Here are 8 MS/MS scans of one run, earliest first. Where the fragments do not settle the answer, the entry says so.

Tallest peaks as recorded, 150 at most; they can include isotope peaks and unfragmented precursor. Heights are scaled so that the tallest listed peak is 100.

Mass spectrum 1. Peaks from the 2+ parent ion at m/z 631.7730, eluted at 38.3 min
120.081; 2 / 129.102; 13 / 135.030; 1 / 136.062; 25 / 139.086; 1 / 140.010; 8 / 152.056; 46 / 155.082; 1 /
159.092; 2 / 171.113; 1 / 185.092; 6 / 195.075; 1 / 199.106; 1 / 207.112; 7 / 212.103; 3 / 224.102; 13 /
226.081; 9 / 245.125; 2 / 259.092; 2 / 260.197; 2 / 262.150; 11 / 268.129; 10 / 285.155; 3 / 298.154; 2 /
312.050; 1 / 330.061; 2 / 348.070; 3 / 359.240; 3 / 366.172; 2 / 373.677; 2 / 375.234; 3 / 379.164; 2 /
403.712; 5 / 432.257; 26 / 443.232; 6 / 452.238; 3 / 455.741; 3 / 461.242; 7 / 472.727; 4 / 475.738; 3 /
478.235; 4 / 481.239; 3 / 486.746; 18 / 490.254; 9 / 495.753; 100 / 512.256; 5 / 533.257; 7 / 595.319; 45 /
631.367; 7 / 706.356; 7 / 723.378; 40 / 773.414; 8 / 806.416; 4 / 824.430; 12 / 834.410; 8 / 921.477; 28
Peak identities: y2 +SR (262.150), y3 +L (375.234), y4 +G (432.257), y5 +Y (595.319), y6 +Q (723.378), y7 +T (824.430), y8 +P (921.477), y8(2+) (461.242), y2-17 (245.125), y6-17 (706.356), y7-18 (806.416), y7-18(2+) (403.712), y8-18(2+) (452.238), y9-98(2+) (495.753), internal GL (171.113), internal PT (199.106)
Proposed peptide: SSS[+79.9663]PTQYGLSR, probability 95%
Matched intensity: 53%; Protein: Mitogen-activated protein kinase kinase kinase 20 (Map3k20, Q9ESL4)

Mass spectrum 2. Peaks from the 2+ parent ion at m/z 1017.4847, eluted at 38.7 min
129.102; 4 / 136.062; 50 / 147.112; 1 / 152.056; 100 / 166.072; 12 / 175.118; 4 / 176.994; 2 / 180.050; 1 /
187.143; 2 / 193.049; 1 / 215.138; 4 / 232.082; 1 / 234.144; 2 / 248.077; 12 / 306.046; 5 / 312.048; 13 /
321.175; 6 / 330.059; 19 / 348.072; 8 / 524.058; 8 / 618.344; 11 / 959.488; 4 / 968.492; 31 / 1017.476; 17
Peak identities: y1 +K (147.112), y2 +S (234.144), y3 +S (321.175), y6 +PSL (618.344), b2 +TL (215.138), y1-18 (129.102), a2 (187.143), prec-98(2+) (968.492)
Proposed peptide: TLLSETSSQSSKS[+79.9663]PSLSSK, probability 30% / TLLSETSSQSS[+79.9663]KSPSLSSK, probability 5% / TLLSETSSQS[+79.9663]SKSPSLSSK, probability 5% / TLLSETSS[+79.9663]QSSKSPSLSSK, probability 5% / something unlisted, probability 55%
Too few site-determining ions to place the modification firmly.

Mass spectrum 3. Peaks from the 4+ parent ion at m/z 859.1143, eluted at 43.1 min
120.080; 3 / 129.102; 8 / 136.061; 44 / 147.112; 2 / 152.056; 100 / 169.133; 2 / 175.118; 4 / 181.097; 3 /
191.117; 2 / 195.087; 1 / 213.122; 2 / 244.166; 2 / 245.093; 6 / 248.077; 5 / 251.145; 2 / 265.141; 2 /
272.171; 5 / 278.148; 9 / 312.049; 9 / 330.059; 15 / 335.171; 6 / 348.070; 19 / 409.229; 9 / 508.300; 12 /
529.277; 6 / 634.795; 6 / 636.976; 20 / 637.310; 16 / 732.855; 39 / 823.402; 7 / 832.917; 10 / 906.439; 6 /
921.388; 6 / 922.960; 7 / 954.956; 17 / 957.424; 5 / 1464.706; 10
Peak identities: y1 +R (175.118), y3 +PH (409.229), y4 +V (508.300), y11(2+) (634.795), y13 +PV (1464.706), y13(2+) (732.855), y15(2+) +SL (832.917), y16(2+) +M[+15.9949] (906.439), y17(2+) +P (954.956), y17(3+) (636.976), y17-64(2+) (922.960), b2-98 (181.097), b3-98 (278.148), b4-98 (335.171), b6-98 (529.277), y17(3+)+i (637.310)
Proposed peptide: T[+79.9663]PPGPPPPDDDEDDPM[+15.9949]SLPVSGDKEEDVPHR, probability 90%
Matched intensity: 42%; Protein: Protein virilizer homolog (Virma, A2AIV2)

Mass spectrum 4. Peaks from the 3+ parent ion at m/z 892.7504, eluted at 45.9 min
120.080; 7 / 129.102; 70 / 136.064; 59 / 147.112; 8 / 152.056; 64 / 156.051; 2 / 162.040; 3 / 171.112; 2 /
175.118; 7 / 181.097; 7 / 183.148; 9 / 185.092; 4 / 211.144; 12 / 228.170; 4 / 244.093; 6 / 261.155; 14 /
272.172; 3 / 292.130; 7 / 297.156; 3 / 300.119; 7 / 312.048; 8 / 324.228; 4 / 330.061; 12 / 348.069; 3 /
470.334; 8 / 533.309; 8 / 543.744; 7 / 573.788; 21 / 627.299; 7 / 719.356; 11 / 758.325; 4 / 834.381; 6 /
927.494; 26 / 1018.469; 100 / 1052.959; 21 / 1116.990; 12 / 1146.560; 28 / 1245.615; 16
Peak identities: y1 +K (147.112), y2 +N (261.155), y6 (719.356), y7 +D (834.381), y9 +PS (1018.469), y10 +K (1146.560), y10(2+) (573.788), y11 +V (1245.615), y17(2+) (927.494), y1-18 (129.102), internal PSD (300.119), internal PLL (324.228)
Proposed peptide: TS[+79.9663]SDHTNPTSPLLVKPSDLSEENK, probability 25% / TSS[+79.9663]DHTNPTSPLLVKPSDLSEENK, probability 25% / TSSDHT[+79.9663]NPTSPLLVKPSDLSEENK, probability 15% / T[+79.9663]SSDHTNPTSPLLVKPSDLSEENK, probability 15% / something unlisted, probability 20%
Too few site-determining ions to place the modification firmly.
Protein: RalBP1-associated Eps domain-containing protein 1 (Reps1, O54916)

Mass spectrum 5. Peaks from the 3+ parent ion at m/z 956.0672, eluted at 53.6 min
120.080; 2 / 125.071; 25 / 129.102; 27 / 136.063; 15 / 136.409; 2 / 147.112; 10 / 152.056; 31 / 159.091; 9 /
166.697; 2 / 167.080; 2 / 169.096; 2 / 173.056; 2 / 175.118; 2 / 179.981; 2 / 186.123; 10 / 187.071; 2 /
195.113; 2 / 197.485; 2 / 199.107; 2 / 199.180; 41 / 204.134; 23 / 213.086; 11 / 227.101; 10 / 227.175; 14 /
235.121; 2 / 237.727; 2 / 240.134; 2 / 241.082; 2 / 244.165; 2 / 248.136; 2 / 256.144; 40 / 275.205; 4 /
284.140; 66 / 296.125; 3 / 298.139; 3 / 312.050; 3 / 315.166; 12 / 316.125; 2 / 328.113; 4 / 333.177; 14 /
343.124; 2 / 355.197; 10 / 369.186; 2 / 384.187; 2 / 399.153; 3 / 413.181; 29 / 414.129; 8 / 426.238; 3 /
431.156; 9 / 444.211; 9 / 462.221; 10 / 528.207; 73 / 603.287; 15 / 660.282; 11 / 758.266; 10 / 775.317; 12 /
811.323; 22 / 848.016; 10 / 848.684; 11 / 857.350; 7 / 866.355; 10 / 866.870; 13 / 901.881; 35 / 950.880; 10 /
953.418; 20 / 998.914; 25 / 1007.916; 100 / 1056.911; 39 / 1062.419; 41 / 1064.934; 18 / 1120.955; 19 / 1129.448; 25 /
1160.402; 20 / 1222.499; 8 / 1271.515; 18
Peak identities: y1 +K (147.112), y2 +G (204.134), y3 +E (333.177), y4 +E (462.221), y6 +S[+79.9663]E (758.266), y10 (1160.402), y17(2+) (950.880), y19(2+) +PD (1056.911), b2 +LL (227.175), y1-18 (129.102), y2-18 (186.123), y3-18 (315.166), y4-18 (444.211), y6-98 (660.282), y7-98 (775.317), y10-98 (1062.419), y16-98(2+) (866.355), y17-98(2+) (901.881), y19-98(2+) (1007.916), y23-98(2+) (1271.515), b20-18(2+) (1129.448), a2 (199.180), internal AP (169.096), internal DG (173.056), internal DA (187.071), internal PE-28 (199.107), internal DP (213.086), internal PE (227.101), internal PW-28 (256.144), internal PW (284.140), internal APE (298.139), internal DPD (328.113), internal PEK (355.197), internal DPDA (399.153), internal PWE (413.181), internal APEK (426.238), internal WED (431.156), internal PWED (528.207), immonium W (159.091)
Proposed peptide: LLPWEDPDAPEKAEDGTEDS[+79.9663]EEEGK, probability 90%
Matched intensity: 73%; Protein: Inactive tyrosine-protein kinase PEAK1 (Peak1, Q69Z38)

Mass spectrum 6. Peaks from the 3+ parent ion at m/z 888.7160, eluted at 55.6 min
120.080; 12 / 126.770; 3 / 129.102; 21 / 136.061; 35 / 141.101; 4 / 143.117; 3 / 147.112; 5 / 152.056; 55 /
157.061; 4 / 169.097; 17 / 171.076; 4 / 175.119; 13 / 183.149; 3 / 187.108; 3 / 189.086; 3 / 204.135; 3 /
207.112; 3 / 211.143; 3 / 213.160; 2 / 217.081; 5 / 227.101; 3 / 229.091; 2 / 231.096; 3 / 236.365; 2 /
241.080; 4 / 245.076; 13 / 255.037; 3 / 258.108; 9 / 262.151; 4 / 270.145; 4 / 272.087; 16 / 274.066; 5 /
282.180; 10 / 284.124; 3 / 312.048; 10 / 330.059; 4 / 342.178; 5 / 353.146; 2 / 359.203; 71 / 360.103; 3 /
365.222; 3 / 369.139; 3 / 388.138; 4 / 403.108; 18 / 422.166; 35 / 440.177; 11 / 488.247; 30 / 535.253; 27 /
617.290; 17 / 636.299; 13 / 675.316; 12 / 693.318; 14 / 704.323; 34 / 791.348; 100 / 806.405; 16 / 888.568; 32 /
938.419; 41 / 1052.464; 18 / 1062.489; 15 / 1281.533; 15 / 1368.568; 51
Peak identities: y1 +R (175.119), y2 +S (262.151), y3 +P (359.203), y4 +E (488.247), y5 +E (617.290), y6 +S (704.323), y7 +S (791.348), y8 +F (938.419), y9 +N (1052.464), y11 +DN (1281.533), y12 +S (1368.568), b2 +SS[+79.9663] (255.037), y3-17 (342.178), b2-98 (157.061), b3-98 (272.087), b4-98 (369.139), b5-98 (440.177), internal PA-28 (141.101), internal PA (169.097), internal ST-18 (171.076), internal SV (187.108), internal ST (189.086), internal SE (217.081), internal EP (227.101), internal NN (229.091), internal PAL (282.180), internal DPA (284.124), immonium F (120.080)
Proposed peptide: SS[+79.9663]DPALTGLSTSVSDNNFSSEEPSR, probability 55% / S[+79.9663]SDPALTGLSTSVSDNNFSSEEPSR, probability 40%
Too few site-determining ions to place the modification firmly.
Protein: Partitioning defective 3 homolog (Pard3, Q99NH2)

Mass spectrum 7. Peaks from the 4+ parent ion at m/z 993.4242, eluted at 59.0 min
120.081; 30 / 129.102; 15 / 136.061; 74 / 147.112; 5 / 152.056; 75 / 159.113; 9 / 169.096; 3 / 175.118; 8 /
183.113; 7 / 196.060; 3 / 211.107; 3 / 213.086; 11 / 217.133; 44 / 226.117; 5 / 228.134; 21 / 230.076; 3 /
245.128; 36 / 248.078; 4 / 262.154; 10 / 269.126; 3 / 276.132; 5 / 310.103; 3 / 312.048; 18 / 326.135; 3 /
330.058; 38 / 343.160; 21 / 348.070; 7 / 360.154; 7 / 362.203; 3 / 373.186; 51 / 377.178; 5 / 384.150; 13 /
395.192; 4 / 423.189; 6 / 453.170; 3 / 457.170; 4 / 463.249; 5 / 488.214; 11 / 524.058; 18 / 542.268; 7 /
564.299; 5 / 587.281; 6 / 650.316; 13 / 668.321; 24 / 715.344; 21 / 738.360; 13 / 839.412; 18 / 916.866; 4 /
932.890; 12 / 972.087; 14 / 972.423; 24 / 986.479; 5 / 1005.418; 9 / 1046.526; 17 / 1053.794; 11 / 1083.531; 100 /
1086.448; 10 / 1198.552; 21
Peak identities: y1 +K (147.112), y3 +TN (362.203), y4 +T (463.249), y5 +T (564.299), y7 +SS (738.360), y8 +T (839.412), y9 +F (986.479), y10 +P (1083.531), y10(2+) (542.268), y11 +D (1198.552), y16(2+) (932.890), b2 +LN (228.134), b3 +D (343.160), b5 +PF (587.281), b6 +Q (715.344), y1-18 (129.102), b2-17 (211.107), b3-17 (326.135), b4-17 (423.189), internal PGN (269.126), internal DPF (360.154), internal PFQ (373.186), internal PGND (384.150), internal DPFQ (488.214), immonium F (120.081)
Proposed peptide: LNDPFQPFPGNDS[+79.9663]PKEKDPDM[+15.9949]FC[+57.0215]DPFTSSTTTNK, probability 90%
Matched intensity: 44%; Protein: Epidermal growth factor receptor substrate 15 (Eps15, P42567)

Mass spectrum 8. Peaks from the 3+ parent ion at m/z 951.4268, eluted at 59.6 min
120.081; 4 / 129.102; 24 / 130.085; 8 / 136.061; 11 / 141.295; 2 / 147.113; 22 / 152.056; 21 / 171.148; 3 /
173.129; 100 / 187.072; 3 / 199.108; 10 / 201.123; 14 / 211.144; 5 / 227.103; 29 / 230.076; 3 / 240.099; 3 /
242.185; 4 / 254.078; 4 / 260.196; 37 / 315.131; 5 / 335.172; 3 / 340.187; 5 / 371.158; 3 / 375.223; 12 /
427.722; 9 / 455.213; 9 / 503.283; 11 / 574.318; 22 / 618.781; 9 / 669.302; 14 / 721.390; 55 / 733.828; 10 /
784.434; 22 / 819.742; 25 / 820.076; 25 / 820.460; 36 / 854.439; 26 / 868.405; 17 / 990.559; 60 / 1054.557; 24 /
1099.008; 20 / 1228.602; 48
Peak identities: y1 +K (147.113), y2 +L (260.196), y3 +D (375.223), y4 +Q (503.283), y5 +A (574.318), y6 +F (721.390), y7 +V (820.460), y9 +GL (990.559), b2 +SL (201.123), b9 (1054.557), y1-18 (129.102), y1-17 (130.085), y2-18 (242.185), b8-17(2+) (455.213), a2 (173.129), internal EG (187.072), internal PE-28 (199.108), internal LP (211.144), internal PE (227.103), internal AQD (315.131), internal LPE (340.187), immonium F (120.081)
Proposed peptide: SLPELDRDKS[+79.9663]DS[+79.9663]ETEGLVFAQDLK, probability 50% / SLPELDRDKSDS[+79.9663]ET[+79.9663]EGLVFAQDLK, probability 15% / SLPELDRDKS[+79.9663]DSET[+79.9663]EGLVFAQDLK, probability 15% / something unlisted, probability 20%
Too few site-determining ions to place the modification firmly.
Protein: Band 4.1-like protein 1 (Epb41l1, Q9Z2H5)

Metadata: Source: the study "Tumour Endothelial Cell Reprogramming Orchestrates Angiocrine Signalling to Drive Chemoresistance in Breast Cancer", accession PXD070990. The sample comes from Mus musculus. Sample details: strain: MMTV-PyMT tumour-derived cancer cells; material: cultured tumour epithelial cells; time: 2 days; extract: phosphopeptides (TiO2 enrichment). Protease: trypsin. MS used: Q Exactive.